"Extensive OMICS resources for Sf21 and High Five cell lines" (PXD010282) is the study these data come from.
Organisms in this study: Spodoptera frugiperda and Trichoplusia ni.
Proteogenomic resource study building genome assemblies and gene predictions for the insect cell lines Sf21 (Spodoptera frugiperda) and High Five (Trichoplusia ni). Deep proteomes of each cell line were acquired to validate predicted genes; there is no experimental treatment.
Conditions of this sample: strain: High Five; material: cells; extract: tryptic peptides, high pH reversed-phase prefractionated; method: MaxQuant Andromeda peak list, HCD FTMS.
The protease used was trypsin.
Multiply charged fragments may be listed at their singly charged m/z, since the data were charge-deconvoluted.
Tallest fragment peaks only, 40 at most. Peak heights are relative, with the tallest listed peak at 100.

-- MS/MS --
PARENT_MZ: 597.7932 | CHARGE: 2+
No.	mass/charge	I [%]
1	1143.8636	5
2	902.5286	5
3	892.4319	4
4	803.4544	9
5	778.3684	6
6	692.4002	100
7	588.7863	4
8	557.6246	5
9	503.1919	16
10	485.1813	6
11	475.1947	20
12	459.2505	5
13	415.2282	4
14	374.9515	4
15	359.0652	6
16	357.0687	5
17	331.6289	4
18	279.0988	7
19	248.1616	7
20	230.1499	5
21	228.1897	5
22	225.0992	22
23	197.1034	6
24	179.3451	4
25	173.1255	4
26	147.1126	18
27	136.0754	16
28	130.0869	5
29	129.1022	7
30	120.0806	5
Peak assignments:
  147.1126 y1
  248.1616 y2
  692.4002 y6
  415.2282 y7(2+)
  279.0988 b2
  503.1919 b4
  129.1022 y1-H2O
  130.0869 y1-NH3
  230.1499 y2-H2O
  485.1813 b4-H2O
  475.1947 a4
  588.7863 precursor-H2O(2+)
  197.1034 int. SH-CO
  225.0992 int. SH
  120.0806 imm F
  136.0754 imm Y
Peptide matches:
#1 YDSHPLSFTK [0.99]
Modifications: none; Elemental formula: C55H79N13O17; Monoisotopic mass: 1193.5717 Da; Intensity explained: 78%; Bonds covered: 5 of 9; Precursor neutral mass: 1193.572 Da